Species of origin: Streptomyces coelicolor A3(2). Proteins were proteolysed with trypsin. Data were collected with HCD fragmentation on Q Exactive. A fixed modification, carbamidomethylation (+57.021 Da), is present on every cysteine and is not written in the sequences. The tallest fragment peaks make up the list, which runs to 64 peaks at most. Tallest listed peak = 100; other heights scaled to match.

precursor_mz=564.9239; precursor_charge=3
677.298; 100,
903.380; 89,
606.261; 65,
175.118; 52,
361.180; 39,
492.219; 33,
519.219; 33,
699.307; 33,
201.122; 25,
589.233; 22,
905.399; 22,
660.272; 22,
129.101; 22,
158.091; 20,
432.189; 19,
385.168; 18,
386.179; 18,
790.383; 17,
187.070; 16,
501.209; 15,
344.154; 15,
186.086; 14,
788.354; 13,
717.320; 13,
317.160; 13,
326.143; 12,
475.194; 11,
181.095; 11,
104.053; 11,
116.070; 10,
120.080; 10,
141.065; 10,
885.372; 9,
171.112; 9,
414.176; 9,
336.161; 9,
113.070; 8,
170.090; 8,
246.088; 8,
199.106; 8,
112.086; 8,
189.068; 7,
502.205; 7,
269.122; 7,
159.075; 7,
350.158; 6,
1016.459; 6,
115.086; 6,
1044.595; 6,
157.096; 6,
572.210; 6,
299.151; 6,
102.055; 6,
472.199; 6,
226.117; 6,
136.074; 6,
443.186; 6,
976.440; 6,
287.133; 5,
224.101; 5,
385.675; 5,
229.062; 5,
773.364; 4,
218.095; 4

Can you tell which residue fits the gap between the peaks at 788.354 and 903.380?
Measured gap 115.026 versus residue mass 115.027: a match to aspartate (D).

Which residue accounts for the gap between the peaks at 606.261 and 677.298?
It works out to 71.037, which fits alanine (A) (residue mass 71.037).

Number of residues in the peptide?
Residues: 16.

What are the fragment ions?
677.30 (y(6)) | 903.38 (b(9)) | 606.26 (y(5)) | 175.12 (y(1)) | 361.18 (y(3)) | 492.22 (y(4)) | 519.22 (b(5)) | 699.31 (b(7)-18) | 589.23 (y(5)-17) | 905.40 (y(8)) | 660.27 (y(6)-17) | 158.09 (y(1)-17) | 432.19 (b(4)) | 385.17 (internal-PTAD) | 790.38 (y(7)) | 187.07 (internal-AD) | 501.21 (b(5)-18) | 344.15 (y(3)-17) | 186.09 (internal-AN) | 788.35 (b(8)) | 717.32 (b(7)) | 317.16 (b(3)) | 475.19 (y(4)-17) | 181.10 (y(3)(2+)) | 104.05 (M immonium) | 885.37 (b(9)-18) | 171.11 (internal-PT-28) | 414.18 (b(4)-18) | 246.09 (internal-NM) | 199.11 (internal-PT) | 112.09 (R-17 immonium) | 189.07 (internal-GM) | 159.08 (internal-AD-28) | 350.16 (b(7)-18(2+)) | 1016.46 (b(10)) | 299.15 (b(3)-18) | 102.06 (E immonium) | 443.19 (b(9)-18(2+)) | 976.44 (y(9)) | 287.13 (y(2)-17) | 385.68 (b(8)-18(2+)) | 773.36 (y(7)-17) | 218.10 (internal-NM-28)

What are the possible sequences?
1. KGMDSPTADIANMGER (99%)

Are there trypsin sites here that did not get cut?
No cut occurred after K1, so the count is 1.

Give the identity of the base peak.
The peak at m/z 677.298 belongs to y(6), i.e. the last 6 residues (ANMGER), charge 1+.